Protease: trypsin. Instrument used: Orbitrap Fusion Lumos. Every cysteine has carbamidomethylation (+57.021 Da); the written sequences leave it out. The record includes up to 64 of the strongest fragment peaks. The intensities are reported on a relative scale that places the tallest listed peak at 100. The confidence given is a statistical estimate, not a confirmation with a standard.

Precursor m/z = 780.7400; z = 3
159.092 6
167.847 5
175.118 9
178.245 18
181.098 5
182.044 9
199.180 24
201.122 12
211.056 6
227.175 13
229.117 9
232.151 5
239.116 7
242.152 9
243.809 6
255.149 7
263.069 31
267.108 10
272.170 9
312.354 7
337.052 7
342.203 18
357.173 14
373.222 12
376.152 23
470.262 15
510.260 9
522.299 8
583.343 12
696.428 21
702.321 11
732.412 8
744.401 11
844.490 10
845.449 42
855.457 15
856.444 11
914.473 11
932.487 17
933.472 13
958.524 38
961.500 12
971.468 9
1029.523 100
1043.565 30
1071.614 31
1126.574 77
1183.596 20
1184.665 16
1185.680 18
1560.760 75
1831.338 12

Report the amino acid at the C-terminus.
R, that is, arginine.

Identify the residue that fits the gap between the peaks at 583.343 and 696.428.
gap=113.085; residue=leucine or isoleucine (L/I); residue mass=113.084

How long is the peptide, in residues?
Its length is 22 residues.

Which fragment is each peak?
* 175.12 = y(1)
* 272.17 = y(2)
* 373.22 = y(3)
* 744.40 = y(7)
* 845.45 = y(8)
* 932.49 = y(9)
* 1029.52 = y(10)
* 1126.57 = y(11)
* 1183.60 = y(12)
* 227.18 = b(2)
* 342.20 = b(3)
* 583.34 = b(5)
* 696.43 = b(6)
* 255.15 = y(2)-NH3
* 914.47 = y(9)-H2O
* 199.18 = a(2)
* 201.12 = int. TV
* 229.12 = int. ID
* 242.15 = int. IQ
* 470.26 = int. IDIQ

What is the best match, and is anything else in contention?
LIDIQLICGMGPPSTGNTVTPR
Confidence: secure

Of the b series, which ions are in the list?
b2, b3, b5 and b6.

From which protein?
AAA+ ATPase domain-containing protein (g.36594, A0A1B6F584, Cuerna arida), residues 1028 to 1049.